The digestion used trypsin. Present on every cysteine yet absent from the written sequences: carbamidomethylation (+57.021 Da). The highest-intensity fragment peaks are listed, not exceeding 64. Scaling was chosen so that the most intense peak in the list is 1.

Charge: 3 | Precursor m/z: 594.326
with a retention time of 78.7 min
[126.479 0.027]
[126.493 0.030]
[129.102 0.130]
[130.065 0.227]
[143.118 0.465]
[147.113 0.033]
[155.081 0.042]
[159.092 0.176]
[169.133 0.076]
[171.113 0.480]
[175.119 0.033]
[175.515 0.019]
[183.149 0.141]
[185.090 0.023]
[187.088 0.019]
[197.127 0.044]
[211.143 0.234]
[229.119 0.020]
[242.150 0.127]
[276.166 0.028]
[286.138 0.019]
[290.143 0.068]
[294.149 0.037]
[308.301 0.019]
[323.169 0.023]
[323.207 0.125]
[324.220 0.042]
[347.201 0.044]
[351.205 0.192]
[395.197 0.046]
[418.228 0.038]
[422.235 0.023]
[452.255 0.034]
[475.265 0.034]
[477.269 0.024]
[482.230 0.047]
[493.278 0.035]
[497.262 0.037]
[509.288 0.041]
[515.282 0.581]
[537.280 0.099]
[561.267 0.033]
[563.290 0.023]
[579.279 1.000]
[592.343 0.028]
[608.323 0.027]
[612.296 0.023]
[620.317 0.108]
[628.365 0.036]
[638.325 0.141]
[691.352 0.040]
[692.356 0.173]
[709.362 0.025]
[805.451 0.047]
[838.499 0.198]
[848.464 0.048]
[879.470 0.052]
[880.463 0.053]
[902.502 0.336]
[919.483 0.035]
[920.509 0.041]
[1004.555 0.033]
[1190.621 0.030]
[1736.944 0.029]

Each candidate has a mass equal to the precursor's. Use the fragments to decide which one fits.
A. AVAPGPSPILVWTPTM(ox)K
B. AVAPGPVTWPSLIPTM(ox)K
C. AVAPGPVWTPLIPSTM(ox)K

The answer is AVAPGPVWTPLIPSTM(ox)K, option C. Ion matches (b and y): 6 for A, 10 for B and 14 for C.

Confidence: 99%
Fragment ions:
m/z 129.102: y1-H2O
m/z 143.118: a2
m/z 147.113: y1
m/z 155.081: internal PG
m/z 159.092: immonium W
m/z 169.133: internal PV-CO
m/z 171.113: b2
m/z 183.149: internal PL-CO
m/z 185.090: internal PS
m/z 197.127: internal PV
m/z 211.143: internal PL
m/z 242.150: b3
m/z 286.138: internal PST
m/z 290.143: y5^2
m/z 294.149: y2
m/z 323.169: internal APGP
m/z 351.205: internal PGPV
m/z 395.197: y3
m/z 418.228: y4-CH4SO
m/z 475.265: b6-H2O
m/z 482.230: y4
m/z 493.278: b6
m/z 515.282: y5-CH4SO
m/z 537.280: internal PGPVW
m/z 561.267: y5-H2O
m/z 579.279: y5
m/z 592.343: b7
m/z 628.365: y6-CH4SO
m/z 638.325: internal PGPVWT
m/z 692.356: y6
m/z 805.451: y7
m/z 838.499: y8-CH4SO
m/z 879.470: b9
m/z 902.502: y8